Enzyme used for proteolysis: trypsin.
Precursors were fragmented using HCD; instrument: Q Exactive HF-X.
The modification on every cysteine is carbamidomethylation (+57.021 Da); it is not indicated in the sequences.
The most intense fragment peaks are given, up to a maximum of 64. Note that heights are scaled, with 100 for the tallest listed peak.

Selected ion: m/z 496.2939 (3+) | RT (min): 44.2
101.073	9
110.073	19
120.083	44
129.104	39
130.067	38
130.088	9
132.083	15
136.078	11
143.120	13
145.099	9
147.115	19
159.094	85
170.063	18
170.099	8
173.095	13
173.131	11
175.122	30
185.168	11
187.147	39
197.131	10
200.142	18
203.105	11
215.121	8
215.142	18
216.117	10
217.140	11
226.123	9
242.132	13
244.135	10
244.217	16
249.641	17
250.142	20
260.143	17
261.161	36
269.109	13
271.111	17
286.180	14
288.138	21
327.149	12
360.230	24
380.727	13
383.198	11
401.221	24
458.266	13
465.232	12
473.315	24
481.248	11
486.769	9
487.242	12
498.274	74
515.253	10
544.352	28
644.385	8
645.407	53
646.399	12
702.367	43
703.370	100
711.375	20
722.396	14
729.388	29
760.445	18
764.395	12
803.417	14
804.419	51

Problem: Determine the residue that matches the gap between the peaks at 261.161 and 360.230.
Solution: Observed difference: 99.069. Matching residue: valine (V). Residue mass: 99.068.

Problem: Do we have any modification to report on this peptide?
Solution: No, none.

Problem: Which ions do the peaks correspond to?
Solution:
y1: 147.115
y2: 261.161
y3: 360.230
y4: 473.315
y5: 544.352
y6: 645.407
b2: 215.142
b4: 458.266
b7: 729.388
y1-H2O: 129.104
y1-NH3: 130.088
y2-NH3: 244.135
b2-H2O: 197.131
b7-H2O: 711.375
a2: 187.147

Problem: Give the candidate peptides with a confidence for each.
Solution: TLKDPSSITALVNK [0.99]
Likely also present: WTGFPPER, charge 2, m/z 495.25; its peaks: y1 175.122, b2 288.138, y3 401.221, y4 498.274, y6 702.367, y7 803.417